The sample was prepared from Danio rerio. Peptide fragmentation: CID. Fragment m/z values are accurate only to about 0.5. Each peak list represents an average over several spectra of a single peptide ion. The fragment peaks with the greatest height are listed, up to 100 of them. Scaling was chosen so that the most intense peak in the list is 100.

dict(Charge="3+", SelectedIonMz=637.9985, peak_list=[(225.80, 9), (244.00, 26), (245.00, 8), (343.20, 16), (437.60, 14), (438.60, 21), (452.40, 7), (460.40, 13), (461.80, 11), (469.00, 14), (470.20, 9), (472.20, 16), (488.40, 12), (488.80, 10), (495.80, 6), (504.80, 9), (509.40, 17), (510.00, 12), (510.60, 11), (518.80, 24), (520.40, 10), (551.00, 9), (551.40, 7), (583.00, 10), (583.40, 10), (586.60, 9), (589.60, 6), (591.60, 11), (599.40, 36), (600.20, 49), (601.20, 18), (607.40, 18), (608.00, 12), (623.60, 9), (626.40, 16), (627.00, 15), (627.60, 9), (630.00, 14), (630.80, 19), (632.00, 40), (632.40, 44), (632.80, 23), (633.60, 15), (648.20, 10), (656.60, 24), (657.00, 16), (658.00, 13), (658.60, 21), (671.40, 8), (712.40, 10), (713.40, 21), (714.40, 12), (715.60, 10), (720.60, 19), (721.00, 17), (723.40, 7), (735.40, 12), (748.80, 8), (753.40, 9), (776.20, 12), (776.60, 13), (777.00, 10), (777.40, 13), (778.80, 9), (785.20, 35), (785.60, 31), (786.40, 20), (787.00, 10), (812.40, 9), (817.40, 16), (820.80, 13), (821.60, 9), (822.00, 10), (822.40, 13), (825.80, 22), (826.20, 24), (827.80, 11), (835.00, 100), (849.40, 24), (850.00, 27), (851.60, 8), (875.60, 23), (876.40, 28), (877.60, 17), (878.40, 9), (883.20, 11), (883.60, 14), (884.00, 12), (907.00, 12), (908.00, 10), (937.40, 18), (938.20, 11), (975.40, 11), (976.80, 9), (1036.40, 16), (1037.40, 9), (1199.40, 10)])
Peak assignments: 244.00 y2 +PK, 343.20 y3 +V, 472.20 y4 +E, 713.40 y6 +LQ, 876.40 y7 +Y, 975.40 y8 +V, 488.40 y8++, 748.80 y13++, 849.40 y15++ +SN, 907.00 y16++ +D, 937.40 b9, 1036.40 b10 +V, 518.80 b10++, 657.00 b12++ +YL, 721.00 b13++ +Q, 785.20 b14++ +E, 835.00 b15++ +V, 883.60 b16++ +P, 600.20 y5 or b11++, 632.00 prec-H2O+++, 714.40 y6 isotope, 877.60 y7 isotope, 1037.40 b10 isotope
Candidate peptides:
1. VDSNGDHVLVYLQEVPK, 0.99
Molecular formula: C85H134N22O28; Calculated monoisotopic mass: 1910.9738 Da; Matched intensity: 35%; Order not shown by the fragments: S3-N4, G5-L9